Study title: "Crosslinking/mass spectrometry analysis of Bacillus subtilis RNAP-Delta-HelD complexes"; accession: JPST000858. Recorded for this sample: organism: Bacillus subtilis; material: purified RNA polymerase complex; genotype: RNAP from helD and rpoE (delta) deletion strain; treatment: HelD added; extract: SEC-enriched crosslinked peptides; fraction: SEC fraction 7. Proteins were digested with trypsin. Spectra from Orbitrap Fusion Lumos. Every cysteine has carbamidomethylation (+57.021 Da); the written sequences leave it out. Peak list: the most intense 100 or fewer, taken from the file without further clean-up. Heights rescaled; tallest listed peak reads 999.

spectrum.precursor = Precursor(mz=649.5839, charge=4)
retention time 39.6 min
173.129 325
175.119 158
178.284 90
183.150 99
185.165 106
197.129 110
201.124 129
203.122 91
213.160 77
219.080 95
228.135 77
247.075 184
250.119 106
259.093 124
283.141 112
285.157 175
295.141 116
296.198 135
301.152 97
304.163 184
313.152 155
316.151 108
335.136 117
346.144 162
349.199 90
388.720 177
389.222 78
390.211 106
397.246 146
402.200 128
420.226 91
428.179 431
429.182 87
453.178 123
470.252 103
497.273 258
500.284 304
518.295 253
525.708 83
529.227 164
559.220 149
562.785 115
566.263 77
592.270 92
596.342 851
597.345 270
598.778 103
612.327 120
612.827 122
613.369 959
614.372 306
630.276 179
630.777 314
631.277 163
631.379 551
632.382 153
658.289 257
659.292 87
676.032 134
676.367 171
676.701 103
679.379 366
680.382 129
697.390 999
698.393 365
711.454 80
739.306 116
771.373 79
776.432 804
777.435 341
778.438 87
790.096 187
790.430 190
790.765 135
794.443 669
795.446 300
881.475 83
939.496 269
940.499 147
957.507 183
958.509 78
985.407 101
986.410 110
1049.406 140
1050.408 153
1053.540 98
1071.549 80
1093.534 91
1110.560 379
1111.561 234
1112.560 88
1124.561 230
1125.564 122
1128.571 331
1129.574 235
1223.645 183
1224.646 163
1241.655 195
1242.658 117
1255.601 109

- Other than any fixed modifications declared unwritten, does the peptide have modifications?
  No.

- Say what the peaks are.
  y1 = 175.119; y2 = 304.163; y4 = 518.295; y5 = 631.379; y7 = 957.507; y8 = 1071.549; y9 = 1128.571; y10 = 1241.655; b3 = 301.152; b5 = 497.273; b6 = 596.342; b7 = 697.390; b7^2 = 349.199; b8 = 794.443; b9 = 881.475; b11 = 1124.561; b11^2 = 562.785; b12 = 1255.601; y4-H2O = 500.284; y5-H2O = 613.369; y7-H2O = 939.496; y7-H2O^2 = 470.252; y8-H2O = 1053.540; y9-H2O = 1110.560; y10-H2O = 1223.645; y10-H2O^2 = 612.327; b3-H2O = 283.141; b7-H2O = 679.379; b8-H2O = 776.432; b8-H2O^2 = 388.720; internal-VT-CO = 173.129; internal-VL-CO = 185.165; internal-PV = 197.129; internal-VT = 201.124; internal-VL = 213.160; internal-DM-CO = 219.080; internal-DM = 247.075; internal-LGN = 285.157; internal-PSQ-H2O = 295.141; internal-PVV = 296.198; internal-PSQ = 313.152; internal-GNY = 335.136; internal-DMV = 346.144; internal-PVVT = 397.246; internal-PSQD = 428.179; internal-PSQDM = 559.220; internal-PSQDMV = 658.289; b8-H2O^2 iso1 = 389.222; internal-PSQD iso1 = 429.182; b6 iso1 = 597.345; y10-H2O^2 iso1 = 612.827; y5-H2O iso1 = 614.372; y5 iso1 = 632.382; internal-PSQDMV iso1 = 659.292; b7-H2O iso1 = 680.382; b7 iso1 = 698.393; b8-H2O iso1 = 777.435; b8-H2O iso2 = 778.438; b8 iso1 = 795.446; y7-H2O iso1 = 940.499; y7 iso1 = 958.509; y9-H2O iso1 = 1111.561; y9-H2O iso2 = 1112.560; b11 iso1 = 1125.564; y9 iso1 = 1129.574; y10-H2O iso1 = 1224.646; y10 iso1 = 1242.658

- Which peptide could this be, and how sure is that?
  DGKPVVTPSQDMVLGNYYLTLER
Match confidence: 99%
Alternatives: n/a